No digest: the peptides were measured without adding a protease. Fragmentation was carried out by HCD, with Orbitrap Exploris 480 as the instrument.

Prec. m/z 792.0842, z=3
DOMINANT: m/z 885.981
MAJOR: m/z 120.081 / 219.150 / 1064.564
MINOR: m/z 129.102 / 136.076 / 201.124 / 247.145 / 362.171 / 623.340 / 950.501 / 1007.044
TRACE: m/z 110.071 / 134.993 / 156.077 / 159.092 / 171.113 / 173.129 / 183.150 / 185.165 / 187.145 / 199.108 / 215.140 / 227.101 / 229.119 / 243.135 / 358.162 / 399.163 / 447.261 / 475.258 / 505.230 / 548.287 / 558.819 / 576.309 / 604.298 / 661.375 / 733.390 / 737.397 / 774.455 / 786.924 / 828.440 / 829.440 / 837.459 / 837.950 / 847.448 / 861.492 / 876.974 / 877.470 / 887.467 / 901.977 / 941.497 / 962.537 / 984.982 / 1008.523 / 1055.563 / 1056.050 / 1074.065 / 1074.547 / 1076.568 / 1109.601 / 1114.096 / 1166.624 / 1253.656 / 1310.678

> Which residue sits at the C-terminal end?
L/I (leucine or isoleucine).

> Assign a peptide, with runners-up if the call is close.
FVDLEPTVIDEIRNGPYRQL
Posterior probability: 99%

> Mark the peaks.
847.448 [y7+] | 558.819 [y9++] | 623.340 [y10++] | 737.397 [y12++] | 786.924 [y13++] | 837.459 [y14++] | 885.981 [y15++] | 950.501 [y16++] | 1007.044 [y17++] | 1064.564 [y18++] | 1114.096 [y19++] | 247.145 [b2+] | 362.171 [b3+] | 475.258 [b4+] | 604.298 [b5+] | 243.135 [y2-NH3+] | 828.440 [y14-H2O++] | 876.974 [y15-H2O++] | 877.470 [y15-NH3++] | 941.497 [y16-H2O++] | 1055.563 [y18-H2O++] | 1056.050 [y18-NH3++] | 219.150 [a2+] | 447.261 [a4+] | 576.309 [a5+] | 171.113 [internal-PT-CO] | 173.129 [internal-TV-CO] | 199.108 [internal-PT] | 201.124 [internal-TV] | 227.101 [internal-EP] | 229.119 [internal-DL] | 358.162 [internal-DLE] | 120.081 [imm F] | 136.076 [imm Y]
Probably mixed in: GGGTGSGFTSLLMERL (2+, m/z 791.90): 548.287 [y4+] | 661.375 [y5+] | 774.455 [y6+] | 861.492 [y7+] | 962.537 [y8+] | 1109.601 [y9+] | 1166.624 [y10+] | 1253.656 [y11+] | 1310.678 [y12+]